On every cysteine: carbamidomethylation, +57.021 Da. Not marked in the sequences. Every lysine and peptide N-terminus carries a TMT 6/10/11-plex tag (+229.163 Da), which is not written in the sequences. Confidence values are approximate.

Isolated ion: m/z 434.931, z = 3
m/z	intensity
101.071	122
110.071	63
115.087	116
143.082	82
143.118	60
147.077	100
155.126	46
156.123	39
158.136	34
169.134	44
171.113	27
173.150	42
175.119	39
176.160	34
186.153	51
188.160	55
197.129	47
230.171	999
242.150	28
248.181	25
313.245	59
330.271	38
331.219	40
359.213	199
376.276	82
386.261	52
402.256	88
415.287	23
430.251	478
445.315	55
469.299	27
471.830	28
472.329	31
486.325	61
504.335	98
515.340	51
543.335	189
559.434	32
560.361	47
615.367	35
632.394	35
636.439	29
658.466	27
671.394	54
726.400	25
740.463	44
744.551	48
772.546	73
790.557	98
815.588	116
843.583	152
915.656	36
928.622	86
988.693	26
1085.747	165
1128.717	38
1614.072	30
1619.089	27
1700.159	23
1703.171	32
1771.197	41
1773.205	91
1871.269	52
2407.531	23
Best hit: EALQQKQ [99%]
Formula: C51[13C]8H101N13[15N]2O17
Calculated monoisotopic mass: 1301.7709 Da
Matched intensity: 50%
Backbone bonds with an ion: 6 of 6
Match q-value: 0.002
Source protein: U6 snRNA-associated Sm-like protein LSm2 (LSM2, Q9Y333)
Position in protein: 89-95
Species: Homo sapiens
Neutral mass: 1301.771 Da
Residues whose order the peaks leave open: none
Marked peaks:
101.071	122	Imm-Q
110.071	63	?
115.087	116	?
143.082	82	?
143.118	60	?
147.077	100	y1
155.126	46	?
156.123	39	?
158.136	34	?
169.134	44	?
171.113	27	?
173.150	42	?
175.119	39	?
176.160	34	?
186.153	51	?
188.160	55	?
197.129	47	?
230.171	999	cleaved tag
242.150	28	?
248.181	25	?
313.245	59	?
330.271	38	?
331.219	40	a1
359.213	199	b1
376.276	82	?
386.261	52	?
402.256	88	a2
415.287	23	?
430.251	478	b2
445.315	55	?
469.299	27	?
471.830	28	?
472.329	31	?
486.325	61	y2-H2O
504.335	98	y2
515.340	51	a3
543.335	189	b3
559.434	32	?
560.361	47	?
615.367	35	y3-NH3
632.394	35	y3
636.439	29	?
658.466	27	?
671.394	54	b4
726.400	25	?
740.463	44	?
744.551	48	?
772.546	73	?
790.557	98	?
815.588	116	?
843.583	152	?
915.656	36	?
928.622	86	?
988.693	26	?
1085.747	165	?
1128.717	38	?
1614.072	30	?
1619.089	27	?
1700.159	23	?
1703.171	32	?
1771.197	41	?
1773.205	91	?
1871.269	52	?
2407.531	23	?

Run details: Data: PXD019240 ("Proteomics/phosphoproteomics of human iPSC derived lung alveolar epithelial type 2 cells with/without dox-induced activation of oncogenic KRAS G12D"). The material is from Homo sapiens. Recorded for this sample: strain: iPSC line with NKX2-1 GFP and SFTPC tdTomato reporters; material: iPSC-derived alveolar epithelial type 2 cells; genotype: doxycycline-inducible KRAS G12D in AAVS1; extract: whole proteome; tmt mix: doxycycline vs vehicle. Peptides were generated by digestion with trypsin. Instrument = Q Exactive HF-X. Fragment peaks have been charge-reduced to 1+ wherever their charge could be determined.